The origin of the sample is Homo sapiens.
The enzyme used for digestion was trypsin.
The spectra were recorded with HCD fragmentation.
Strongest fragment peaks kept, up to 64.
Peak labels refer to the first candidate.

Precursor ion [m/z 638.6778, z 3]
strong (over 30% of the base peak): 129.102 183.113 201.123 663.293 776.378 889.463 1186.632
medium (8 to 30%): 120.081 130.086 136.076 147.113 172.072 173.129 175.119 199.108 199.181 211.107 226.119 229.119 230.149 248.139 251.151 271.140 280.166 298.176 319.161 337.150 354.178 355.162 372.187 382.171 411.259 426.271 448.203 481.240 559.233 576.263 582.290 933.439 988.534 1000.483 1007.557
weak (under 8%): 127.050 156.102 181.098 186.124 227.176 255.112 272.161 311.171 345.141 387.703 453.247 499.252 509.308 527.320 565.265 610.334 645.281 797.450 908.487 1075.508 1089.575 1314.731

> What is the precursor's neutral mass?
1913.012 Da, where the mass equals 3 times (m/z − 1.00728).

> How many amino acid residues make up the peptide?
18 residues.

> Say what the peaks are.
147.113 y1 +K, 319.161 y3 +GD, 448.203 y4 +E, 576.263 y5 +Q, 663.293 y6 +S, 776.378 y7 +I, 889.463 y8 +I, 988.534 y9 +V, 1089.575 y10 +T, 1186.632 y11 +P, 1314.731 y12 +K, 229.119 b2 +Q(deam)V, 499.252 b5 +GNV, 129.102 y1-H2O, 130.086 y1-NH3, 559.233 y5-NH3, 645.281 y6-H2O, 211.107 b2-H2O, 382.171 b4-H2O, 481.240 b5-H2O, 582.290 b6-H2O, 908.487 b9-H2O, 1007.557 b10-H2O, 201.123 a2, 172.072 int(GN), 181.098 int(PT-H2O), 199.108 int(PT), 199.181 int(II-CO), 227.176 int(II), 230.149 int(TK), 271.140 int(VGN), 280.166 int(PTV-H2O), 298.176 int(PTV), 345.141 int(SQE), 372.187 int(GNVT), 411.259 int(PTVI), 426.271 int(VTKP)

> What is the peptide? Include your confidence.
Q(deam)VGNVTKPTVIISQEGDK
How sure: 98%

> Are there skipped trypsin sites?
It has none.